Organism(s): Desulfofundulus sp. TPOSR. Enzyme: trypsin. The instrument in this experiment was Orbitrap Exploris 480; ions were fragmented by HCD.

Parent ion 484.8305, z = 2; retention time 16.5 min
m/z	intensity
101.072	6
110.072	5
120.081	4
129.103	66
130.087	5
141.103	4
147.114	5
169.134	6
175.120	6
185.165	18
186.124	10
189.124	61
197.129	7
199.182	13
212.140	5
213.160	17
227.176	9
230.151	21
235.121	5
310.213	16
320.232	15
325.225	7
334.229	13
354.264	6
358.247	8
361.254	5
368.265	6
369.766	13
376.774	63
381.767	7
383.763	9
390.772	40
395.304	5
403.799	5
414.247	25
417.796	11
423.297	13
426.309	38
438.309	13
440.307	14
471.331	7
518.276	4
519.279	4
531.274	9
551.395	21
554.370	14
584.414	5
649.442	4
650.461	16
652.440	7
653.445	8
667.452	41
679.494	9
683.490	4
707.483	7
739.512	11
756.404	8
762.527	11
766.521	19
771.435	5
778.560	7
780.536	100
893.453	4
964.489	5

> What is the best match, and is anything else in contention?
TKKPVLLVA, probability 99%

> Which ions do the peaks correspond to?
189.124 [y2+], 212.140 [b2-H2O+], 230.151 [b2+], 310.213 [internal PVL], 325.225 [b6-H2O++], 334.229 [b6++], 358.247 [b3+], 381.767 [b7-H2O++], 390.772 [b7++], 423.297 [internal PVLL], 438.309 [internal KPVL], 440.307 [b8++], 554.370 [b5+], 649.442 [b6-H2O+], 667.452 [b6+], 739.512 [y7+], 762.527 [b7-H2O+], 780.536 [b7+]

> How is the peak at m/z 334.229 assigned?
m/z 334.229 is labelled b6++, which refers to the first 6 residues (TKKPVL), charge 2+.

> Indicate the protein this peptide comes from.
GTPase Der (der, A0A1M6HI65, Desulfofundulus thermosubterraneus), residues 111 to 119.

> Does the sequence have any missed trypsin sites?
1 found, after K2.